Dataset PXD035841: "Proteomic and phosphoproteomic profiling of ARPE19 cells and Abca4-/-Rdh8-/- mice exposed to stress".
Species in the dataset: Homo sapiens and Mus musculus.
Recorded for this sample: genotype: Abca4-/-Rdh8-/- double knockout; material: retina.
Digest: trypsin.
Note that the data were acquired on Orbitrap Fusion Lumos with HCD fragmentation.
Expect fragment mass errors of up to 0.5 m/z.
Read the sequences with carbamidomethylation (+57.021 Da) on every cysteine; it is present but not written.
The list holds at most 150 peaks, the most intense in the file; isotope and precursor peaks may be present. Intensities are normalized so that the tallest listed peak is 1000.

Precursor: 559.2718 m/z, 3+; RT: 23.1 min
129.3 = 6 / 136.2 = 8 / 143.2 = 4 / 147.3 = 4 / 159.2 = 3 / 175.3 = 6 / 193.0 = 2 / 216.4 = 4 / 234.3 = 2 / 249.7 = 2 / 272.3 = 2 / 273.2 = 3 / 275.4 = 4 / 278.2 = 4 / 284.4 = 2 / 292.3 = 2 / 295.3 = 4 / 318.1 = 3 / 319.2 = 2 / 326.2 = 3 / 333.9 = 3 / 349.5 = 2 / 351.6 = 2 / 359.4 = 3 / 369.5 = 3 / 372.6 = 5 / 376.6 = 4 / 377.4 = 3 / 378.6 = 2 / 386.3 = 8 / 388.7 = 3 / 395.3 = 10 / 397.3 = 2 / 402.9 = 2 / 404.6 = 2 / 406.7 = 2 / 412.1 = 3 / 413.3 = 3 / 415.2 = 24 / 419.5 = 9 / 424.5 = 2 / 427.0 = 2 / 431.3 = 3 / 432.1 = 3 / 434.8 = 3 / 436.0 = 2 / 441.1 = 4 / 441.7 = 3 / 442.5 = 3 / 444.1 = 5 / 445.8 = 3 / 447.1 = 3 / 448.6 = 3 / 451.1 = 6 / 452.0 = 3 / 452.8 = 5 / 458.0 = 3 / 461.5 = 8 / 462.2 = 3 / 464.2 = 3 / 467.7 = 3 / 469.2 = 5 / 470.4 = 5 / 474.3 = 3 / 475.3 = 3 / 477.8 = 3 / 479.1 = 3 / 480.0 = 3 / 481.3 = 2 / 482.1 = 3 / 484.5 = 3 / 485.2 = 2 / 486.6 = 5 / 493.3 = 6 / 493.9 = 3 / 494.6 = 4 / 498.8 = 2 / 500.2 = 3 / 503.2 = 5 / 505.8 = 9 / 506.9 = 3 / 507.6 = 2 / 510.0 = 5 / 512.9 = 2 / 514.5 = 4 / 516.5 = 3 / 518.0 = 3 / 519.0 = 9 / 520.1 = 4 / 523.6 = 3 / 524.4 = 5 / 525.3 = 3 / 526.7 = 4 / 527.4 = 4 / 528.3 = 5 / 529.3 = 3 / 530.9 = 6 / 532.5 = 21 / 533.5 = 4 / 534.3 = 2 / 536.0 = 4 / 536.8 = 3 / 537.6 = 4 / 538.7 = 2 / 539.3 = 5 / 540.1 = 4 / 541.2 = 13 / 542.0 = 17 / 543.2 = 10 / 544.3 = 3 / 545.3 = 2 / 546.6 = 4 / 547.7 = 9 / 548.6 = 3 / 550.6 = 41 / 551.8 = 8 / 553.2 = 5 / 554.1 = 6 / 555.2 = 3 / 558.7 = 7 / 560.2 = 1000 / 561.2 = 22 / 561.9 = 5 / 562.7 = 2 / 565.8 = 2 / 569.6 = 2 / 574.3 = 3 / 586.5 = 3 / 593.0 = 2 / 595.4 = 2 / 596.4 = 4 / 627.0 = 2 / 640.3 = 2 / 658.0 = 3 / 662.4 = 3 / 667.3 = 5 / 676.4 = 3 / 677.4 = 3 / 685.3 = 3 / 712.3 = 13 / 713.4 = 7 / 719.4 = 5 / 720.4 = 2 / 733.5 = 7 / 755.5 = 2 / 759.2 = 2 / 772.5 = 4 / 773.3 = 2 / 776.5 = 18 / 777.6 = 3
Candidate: ASSHSSQSQGGGSVTK(+43.01)K (prob. 0.85) / none of these (prob. 0.15)
Modified residues: carbamylation on K16
Molecular formula: C65H110N24O28
Monoisotopic mass: 1674.7921 Da
Share of listed intensity explained: 3%
Cleavages seen: 5 of 16
Observed mass: 1674.794 Da
Stretches of unproven order: A1-Q7, G12-K17
Peak labels:
y9++ 452.8
y6 662.4
b7-H2O 667.3
b7 685.3
y7 719.4
y7 isotope 720.4
b8 772.5
b8 isotope 773.3
y8 776.5
y8 isotope 777.6